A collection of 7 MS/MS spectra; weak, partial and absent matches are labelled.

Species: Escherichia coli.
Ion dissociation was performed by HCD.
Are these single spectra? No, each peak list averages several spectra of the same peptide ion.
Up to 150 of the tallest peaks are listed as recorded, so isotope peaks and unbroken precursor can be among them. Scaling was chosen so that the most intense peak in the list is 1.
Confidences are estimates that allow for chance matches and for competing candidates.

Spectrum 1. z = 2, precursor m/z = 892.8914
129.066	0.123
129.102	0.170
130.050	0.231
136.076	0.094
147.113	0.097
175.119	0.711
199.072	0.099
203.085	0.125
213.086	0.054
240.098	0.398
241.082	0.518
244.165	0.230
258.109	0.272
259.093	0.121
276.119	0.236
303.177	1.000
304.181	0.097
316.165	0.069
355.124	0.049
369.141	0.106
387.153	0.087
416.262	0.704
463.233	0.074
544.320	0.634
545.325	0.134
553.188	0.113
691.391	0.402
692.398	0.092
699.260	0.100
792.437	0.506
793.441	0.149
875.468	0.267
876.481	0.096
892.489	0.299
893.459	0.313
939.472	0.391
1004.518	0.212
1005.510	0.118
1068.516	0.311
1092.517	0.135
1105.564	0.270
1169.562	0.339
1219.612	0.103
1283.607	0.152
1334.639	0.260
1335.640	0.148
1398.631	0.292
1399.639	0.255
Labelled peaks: 303.177 [y2], 175.119 [y1], 416.262 [y3], 544.320 [y4], 241.082 [b2-H2O], 792.437 [y6], 691.391 [y5], 240.098 [int(EQ-H2O)], 939.472 [y7], 1169.562 [y9], 1068.516 [y8], 1398.631 [y11], 258.109 [int(EQ)], 1105.564 [y9-CH4SO], 875.468 [y7-CH4SO], 1334.639 [y11-CH4SO], 1399.639 [y11 isotope], 130.050 [b1], 1004.518 [y8-CH4SO], 1283.607 [y10], 793.441 [y6 isotope], 1335.640 [y11-CH4SO isotope], 545.325 [y4 isotope], 259.093 [b2], 1005.510 [y8-CH4SO isotope], 369.141 [b3-H2O], 1219.612 [y10-CH4SO], 699.260 [b6-H2O], 304.181 [y2 isotope], 876.481 [y7-CH4SO isotope], 692.398 [y5 isotope], 387.153 [b3]
Rank 1: [+42.0106]-SEQN[+0.9840]NTEM[+15.9949]TFQIQR
Certainty: probable, 95%
Theoretical neutral mass: 1783.7683 Da; Protein match: Protein-export protein SecB (secB, P0AG86); Species: Escherichia coli

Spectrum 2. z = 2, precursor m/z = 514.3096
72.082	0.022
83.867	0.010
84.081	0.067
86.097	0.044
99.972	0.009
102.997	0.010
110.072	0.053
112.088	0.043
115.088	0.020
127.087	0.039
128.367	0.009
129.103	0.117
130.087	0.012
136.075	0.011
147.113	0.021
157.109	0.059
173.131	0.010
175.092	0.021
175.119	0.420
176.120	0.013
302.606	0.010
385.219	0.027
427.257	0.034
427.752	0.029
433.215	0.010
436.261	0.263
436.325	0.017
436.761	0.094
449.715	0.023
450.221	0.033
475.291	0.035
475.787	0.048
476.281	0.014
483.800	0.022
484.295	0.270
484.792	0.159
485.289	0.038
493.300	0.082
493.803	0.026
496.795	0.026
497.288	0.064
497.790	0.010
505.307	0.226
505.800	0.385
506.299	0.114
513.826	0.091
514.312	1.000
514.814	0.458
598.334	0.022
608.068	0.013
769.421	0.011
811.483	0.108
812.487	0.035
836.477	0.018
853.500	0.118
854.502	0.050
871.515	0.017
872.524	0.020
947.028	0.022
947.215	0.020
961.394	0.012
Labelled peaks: 514.312 [precursor++], 514.814 [precursor++ isotope], 175.119 [y1], 505.800 [precursor-NH3++], 484.295 [b4], 436.261 [y7++], 505.307 [precursor-H2O++], 853.500 [b7], 506.299 [precursor-NH3++ isotope], 436.761 [y7++ isotope], 157.109 [y1-H2O], 854.502 [b7 isotope], 112.088 [immonium R-NH3], 427.257 [b7++], 427.752 [y7-NH3++], 385.219 [b3], 598.334 [b5], 72.082 [immonium V], 836.477 [b7-NH3], 871.515 [y7], 176.120 [y1 isotope]
Rank 1: RVEVNVRR
Certainty: confident, 98%
Theoretical neutral mass: 1026.6047 Da; Protein match: DNA topoisomerase 4 subunit B (parE, P20083); Species: Escherichia coli

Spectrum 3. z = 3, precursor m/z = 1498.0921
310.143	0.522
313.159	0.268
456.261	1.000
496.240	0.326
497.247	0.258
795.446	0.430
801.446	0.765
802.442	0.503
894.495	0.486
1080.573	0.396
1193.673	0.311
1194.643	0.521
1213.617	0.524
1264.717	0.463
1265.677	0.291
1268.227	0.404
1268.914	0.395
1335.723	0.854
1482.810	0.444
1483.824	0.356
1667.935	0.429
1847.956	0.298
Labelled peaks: 456.261 [b4], 1335.723 [b13], 801.446 [y8], 802.442 [y8 isotope], 894.495 [b8], 1264.717 [b12], 1482.810 [b14], 795.446 [b7], 1080.573 [b10], 1483.824 [b14 isotope], 1193.673 [b11]
Rank 1: RLADPLEVGELAAFLASDESSYLTGTQNVIDGGSTLPETVSVGI
Certainty: possible, 60%

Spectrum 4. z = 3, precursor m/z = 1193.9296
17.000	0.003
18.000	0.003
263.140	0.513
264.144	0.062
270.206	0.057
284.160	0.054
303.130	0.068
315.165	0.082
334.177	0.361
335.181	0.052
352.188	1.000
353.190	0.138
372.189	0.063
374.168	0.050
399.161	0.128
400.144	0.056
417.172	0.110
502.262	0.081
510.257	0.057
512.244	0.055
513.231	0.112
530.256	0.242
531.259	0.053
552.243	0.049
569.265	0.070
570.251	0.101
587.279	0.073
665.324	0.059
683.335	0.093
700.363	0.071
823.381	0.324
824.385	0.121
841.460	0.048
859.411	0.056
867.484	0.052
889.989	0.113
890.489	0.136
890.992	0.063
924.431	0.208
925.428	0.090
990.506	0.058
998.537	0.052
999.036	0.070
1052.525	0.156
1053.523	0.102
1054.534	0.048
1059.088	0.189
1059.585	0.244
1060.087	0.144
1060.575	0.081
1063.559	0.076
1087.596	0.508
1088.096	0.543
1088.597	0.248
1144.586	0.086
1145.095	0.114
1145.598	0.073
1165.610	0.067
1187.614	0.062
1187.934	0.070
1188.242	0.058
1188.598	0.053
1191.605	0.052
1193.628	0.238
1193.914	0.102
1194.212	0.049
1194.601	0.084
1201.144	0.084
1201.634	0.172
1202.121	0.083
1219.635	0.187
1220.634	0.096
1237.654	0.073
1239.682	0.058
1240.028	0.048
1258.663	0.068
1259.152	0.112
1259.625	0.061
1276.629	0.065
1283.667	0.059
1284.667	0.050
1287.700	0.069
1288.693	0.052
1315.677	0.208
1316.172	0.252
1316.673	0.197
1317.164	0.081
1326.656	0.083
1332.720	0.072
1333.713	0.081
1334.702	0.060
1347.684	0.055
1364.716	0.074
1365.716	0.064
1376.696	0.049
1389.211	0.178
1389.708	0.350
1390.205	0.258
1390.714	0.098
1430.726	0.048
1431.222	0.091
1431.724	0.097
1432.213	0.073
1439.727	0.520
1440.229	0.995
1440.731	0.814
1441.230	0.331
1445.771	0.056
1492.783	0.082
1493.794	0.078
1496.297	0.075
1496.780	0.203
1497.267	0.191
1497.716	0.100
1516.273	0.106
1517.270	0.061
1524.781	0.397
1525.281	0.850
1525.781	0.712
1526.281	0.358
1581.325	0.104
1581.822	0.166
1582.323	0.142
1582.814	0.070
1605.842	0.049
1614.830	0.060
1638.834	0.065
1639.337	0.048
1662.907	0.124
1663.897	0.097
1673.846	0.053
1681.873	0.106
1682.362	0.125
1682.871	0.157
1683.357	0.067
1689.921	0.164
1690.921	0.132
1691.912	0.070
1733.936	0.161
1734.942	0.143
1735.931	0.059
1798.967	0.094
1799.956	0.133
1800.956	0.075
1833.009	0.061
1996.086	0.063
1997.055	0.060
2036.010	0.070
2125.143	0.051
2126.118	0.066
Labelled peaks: 1525.281 [y27++], 1525.781 [y27++ isotope], 334.177 [int(YVA)], 1526.281 [y27++ 2nd isotope], 1389.708 [y24++], 823.381 [y7], 1390.205 [y24++ isotope], 924.431 [y8], 1496.780 [y26++], 1497.267 [y26++ isotope], 1219.635 [y11-NH3], 1201.634 [y21++ isotope], 1733.936 [y16], 1052.525 [y9], 1734.942 [y16 isotope], 1662.907 [y15], 824.385 [y7 isotope], 1145.095 [y20++ isotope], 1259.152 [y22++ isotope], 513.231 [b5-H2O], 1516.273 [y27-H2O++], 1053.523 [y9 isotope], 1193.914 [precursor+++], 570.251 [b6-H2O], 1390.714 [y24++ 2nd isotope], 1663.897 [y15 isotope], 1220.634 [y11-NH3 isotope], 683.335 [b7-H2O], 925.428 [y8 isotope], 1144.586 [y20++], 1201.144 [y21++], 1202.121 [y21++ 2nd isotope], 1492.783 [y13], 1493.794 [y13 isotope], 1364.716 [y12], 1145.598 [y20++ 2nd isotope], 999.036 [y18++ isotope], 569.265 [int(LYEY)], 1258.663 [y22++], 303.130 [b3], 1165.610 [y10], 2126.118 [y19 isotope], 1365.716 [y12 isotope], 1996.086 [y18], 1833.009 [y17], 1735.931 [y16 2nd isotope], 1188.242 [precursor-NH3+++], 510.257 [y4], 400.144 [b4-H2O], 1347.684 [y12-NH3], 1673.846 [y30-H2O++], 998.537 [y18++], 867.484 [y16++], 335.181 [int(YVA) isotope], 2125.143 [y19], 1605.842 [y14], 1054.534 [y9 2nd isotope]
Rank 1: SQSN[+0.9840]LGITFN[+0.9840]DLYEYVAGLKQAIKTPSEEYAK
Certainty: confident, 99%
Theoretical neutral mass: 3578.7668 Da; Protein match: Glutamate--cysteine ligase (gshA, P0A6W9); Species: Escherichia coli

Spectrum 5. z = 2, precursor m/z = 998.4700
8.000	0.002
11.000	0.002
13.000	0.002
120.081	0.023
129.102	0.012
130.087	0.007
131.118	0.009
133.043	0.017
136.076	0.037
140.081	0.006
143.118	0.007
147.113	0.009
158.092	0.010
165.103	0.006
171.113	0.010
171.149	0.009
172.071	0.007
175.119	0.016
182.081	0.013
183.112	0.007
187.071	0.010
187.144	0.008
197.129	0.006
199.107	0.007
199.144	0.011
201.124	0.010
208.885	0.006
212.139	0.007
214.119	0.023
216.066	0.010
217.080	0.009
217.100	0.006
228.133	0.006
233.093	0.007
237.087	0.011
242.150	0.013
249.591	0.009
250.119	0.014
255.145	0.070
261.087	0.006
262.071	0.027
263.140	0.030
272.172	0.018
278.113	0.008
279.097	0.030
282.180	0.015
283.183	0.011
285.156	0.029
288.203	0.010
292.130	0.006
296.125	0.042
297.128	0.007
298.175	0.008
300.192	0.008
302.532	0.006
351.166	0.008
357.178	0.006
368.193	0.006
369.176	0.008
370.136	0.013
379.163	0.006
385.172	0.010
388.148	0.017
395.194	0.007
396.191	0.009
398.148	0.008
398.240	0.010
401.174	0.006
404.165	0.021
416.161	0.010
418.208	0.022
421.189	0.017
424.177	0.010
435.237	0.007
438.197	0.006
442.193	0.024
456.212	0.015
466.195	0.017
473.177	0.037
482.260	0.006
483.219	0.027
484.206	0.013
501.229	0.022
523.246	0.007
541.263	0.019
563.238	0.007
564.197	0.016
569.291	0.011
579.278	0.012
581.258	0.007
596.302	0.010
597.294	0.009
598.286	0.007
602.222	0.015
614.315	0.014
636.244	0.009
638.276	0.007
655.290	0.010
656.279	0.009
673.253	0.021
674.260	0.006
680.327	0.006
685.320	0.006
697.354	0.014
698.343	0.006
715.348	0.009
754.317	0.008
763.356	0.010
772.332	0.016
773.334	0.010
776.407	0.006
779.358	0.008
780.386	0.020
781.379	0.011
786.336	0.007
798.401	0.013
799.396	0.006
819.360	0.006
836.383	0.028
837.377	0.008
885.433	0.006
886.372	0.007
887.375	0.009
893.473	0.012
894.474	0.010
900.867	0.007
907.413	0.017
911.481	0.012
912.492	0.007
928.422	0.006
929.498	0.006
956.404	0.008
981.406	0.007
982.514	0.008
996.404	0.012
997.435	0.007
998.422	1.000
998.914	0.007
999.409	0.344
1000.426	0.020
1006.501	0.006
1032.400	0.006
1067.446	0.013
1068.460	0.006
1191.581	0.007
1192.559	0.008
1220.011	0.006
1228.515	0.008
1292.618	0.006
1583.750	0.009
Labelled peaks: 296.125 [y2], 136.076 [immonium Y], 279.097 [y2-NH3], 285.156 [int(NGL)], 836.383 [y8], 483.219 [b5-H2O], 501.229 [b5], 133.043 [immonium C(cam)], 388.148 [b4], 614.315 [b6], 697.354 [b7-H2O], 484.206 [b5-NH3], 798.401 [b8-H2O], 1067.446 [y10], 370.136 [b4-H2O], 182.081 [y1], 911.481 [b9-H2O], 996.404 [y9], 385.172 [int(PTGE)], 416.161 [int(C[+57.0215]GPT)], 596.302 [b6-H2O], 398.240 [int(NGLL)], 597.294 [b6-NH3], 1583.750 [b16-H2O], 217.080 [b2], 278.113 [y2-H2O], 779.358 [y7], 837.377 [y8 isotope], 982.514 [b10-H2O], 598.286 [int(PTGEVN)], 395.194 [y3], 297.128 [y2 isotope], 912.492 [b9-H2O isotope], 563.238 [y5-H2O], 581.258 [y5], 819.360 [y8-NH3], 1068.460 [y10 isotope], 698.343 [b7-NH3], 799.396 [b8-H2O isotope], 929.498 [b9]
Rank 1: SENGLLTTIAC[+57.0215]GPTGEVNY
Certainty: confident, 99%
Theoretical neutral mass: 1994.9255 Da; Protein match: Glycerol kinase (glpK, P0A6F3); Species: Escherichia coli

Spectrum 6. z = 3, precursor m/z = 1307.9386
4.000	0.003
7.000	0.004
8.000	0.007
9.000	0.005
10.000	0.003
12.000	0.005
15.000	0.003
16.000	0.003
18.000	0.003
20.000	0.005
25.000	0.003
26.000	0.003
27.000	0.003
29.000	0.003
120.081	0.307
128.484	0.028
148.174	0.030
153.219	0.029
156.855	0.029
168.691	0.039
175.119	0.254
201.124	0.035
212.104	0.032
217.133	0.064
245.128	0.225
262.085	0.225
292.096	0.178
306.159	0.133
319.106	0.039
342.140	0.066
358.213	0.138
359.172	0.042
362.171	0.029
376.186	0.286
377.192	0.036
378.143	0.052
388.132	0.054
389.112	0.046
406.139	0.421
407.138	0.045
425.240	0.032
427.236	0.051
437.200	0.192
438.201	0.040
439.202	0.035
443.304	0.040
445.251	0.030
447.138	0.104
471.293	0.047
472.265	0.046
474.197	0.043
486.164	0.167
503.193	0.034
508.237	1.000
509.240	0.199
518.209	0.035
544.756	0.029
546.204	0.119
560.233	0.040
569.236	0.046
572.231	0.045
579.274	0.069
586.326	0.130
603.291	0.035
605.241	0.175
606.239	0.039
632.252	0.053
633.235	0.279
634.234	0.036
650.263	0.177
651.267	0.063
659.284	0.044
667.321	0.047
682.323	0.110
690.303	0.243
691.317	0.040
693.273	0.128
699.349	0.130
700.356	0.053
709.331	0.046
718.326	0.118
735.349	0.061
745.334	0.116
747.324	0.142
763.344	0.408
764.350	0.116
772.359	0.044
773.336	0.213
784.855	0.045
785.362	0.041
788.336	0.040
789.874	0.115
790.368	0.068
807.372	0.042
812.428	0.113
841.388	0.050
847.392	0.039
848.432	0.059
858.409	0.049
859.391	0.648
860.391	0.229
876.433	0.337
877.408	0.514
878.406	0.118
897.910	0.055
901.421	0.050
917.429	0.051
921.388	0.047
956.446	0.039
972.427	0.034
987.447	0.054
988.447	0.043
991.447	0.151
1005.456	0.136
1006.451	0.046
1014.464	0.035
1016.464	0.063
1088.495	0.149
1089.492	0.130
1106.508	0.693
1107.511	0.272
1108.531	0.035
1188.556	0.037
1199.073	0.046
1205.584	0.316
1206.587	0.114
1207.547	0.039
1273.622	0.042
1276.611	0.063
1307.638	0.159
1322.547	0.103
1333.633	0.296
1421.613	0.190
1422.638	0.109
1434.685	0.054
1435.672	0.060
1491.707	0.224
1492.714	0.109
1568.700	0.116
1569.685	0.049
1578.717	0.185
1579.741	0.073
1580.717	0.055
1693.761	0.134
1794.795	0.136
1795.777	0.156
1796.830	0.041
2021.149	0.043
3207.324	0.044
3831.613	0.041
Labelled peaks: 859.391 [b8-NH3], 406.139 [b4], 763.344 [b7], 876.433 [b8], 120.081 [immonium F], 376.186 [int(FID)], 633.235 [b6-NH3], 860.391 [b8-NH3 isotope], 1421.613 [b13], 1578.717 [y16-H2O], 292.096 [b3], 650.263 [b6], 486.164 [b5-NH3], 991.447 [b9], 747.324 [y7-NH3], 358.213 [int(PFL)], 699.349 [b7-CH4SO], 586.326 [int(PFLLD)], 1568.700 [b14], 745.334 [b7-H2O], 764.350 [b7 isotope], 789.874 [y16-H2O++], 812.428 [b8-CH4SO], 682.323 [y13-H2O++], 1422.638 [y27++], 447.138 [int(DSED)], 1322.547 [b12], 1579.741 [y16-NH3], 790.368 [y16-H2O++ isotope], 342.140 [b4-CH4SO], 651.267 [b6 isotope], 735.349 [a7], 848.432 [a8], 388.132 [b4-H2O], 700.356 [b7-CH4SO isotope], 632.252 [b6-H2O], 378.143 [a4], 858.409 [b8-H2O], 1569.685 [b14 isotope], 471.293 [int(PFLL)], 389.112 [b4-NH3], 407.138 [b4 isotope], 359.172 [int(NPF)], 1796.830 [b16], 691.317 [y13++], 319.106 [int(GM[+15.9949]N)], 1207.547 [b11], 634.234 [b6-NH3 isotope], 377.192 [int(FID) isotope], 503.193 [b5], 362.171 [int(DVF)]
Rank 1: SGM[+15.9949]NPFLLDSEDVFIDLLTDSGTGAVTQSMQAAMMRG
Certainty: probable, 90%
Theoretical neutral mass: 3920.7941 Da; Protein match: Tryptophanase (tnaA, P0A853); Species: Escherichia coli

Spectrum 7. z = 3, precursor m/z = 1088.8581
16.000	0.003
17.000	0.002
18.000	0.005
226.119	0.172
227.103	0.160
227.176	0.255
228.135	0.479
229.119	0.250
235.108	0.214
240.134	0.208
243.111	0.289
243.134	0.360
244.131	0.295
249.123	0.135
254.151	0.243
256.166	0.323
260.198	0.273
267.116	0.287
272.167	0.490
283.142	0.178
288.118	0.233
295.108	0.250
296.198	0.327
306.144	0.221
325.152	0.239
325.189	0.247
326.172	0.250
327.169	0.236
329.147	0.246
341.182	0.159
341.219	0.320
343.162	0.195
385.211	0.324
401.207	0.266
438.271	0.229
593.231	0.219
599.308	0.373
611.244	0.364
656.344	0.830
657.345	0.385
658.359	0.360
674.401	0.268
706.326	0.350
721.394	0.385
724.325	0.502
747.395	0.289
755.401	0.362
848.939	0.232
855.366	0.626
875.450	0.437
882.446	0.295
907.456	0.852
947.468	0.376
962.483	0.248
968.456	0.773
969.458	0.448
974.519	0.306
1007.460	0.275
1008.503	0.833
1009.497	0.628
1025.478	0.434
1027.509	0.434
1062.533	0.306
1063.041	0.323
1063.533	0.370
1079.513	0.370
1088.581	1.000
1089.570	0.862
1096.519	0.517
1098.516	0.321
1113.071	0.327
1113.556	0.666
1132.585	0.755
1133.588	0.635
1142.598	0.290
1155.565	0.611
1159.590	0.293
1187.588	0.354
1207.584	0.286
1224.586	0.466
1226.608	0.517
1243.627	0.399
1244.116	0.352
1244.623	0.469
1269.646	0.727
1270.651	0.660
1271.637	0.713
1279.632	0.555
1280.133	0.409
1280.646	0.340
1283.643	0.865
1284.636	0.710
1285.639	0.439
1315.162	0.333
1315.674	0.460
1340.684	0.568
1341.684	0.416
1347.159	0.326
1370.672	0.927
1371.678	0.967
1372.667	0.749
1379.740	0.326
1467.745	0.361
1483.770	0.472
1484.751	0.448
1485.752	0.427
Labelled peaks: 1132.585 [y10], 1269.646 [y11], 1271.637 [y11 2nd isotope], 1113.556 [y21++], 1270.651 [y11 isotope], 1133.588 [y10 isotope], 1340.684 [y12], 272.167 [b3], 875.450 [y7], 1027.509 [y19++], 1341.684 [y12 isotope], 974.519 [y8], 747.395 [y6], 401.207 [b4], 254.151 [b3-H2O], 288.118 [int(AES)], 848.939 [y16++], 306.144 [int(SFA)], 240.134 [int(AAP)]
Rank 1: SLAESFAAN[+0.9840]FTAELDN[+0.9840]AGLAHGTVQWFAAPR
Certainty: probable, 90%
Theoretical neutral mass: 3263.5524 Da; Protein match: Glycine--tRNA ligase beta subunit (glyS, P00961); Species: Escherichia coli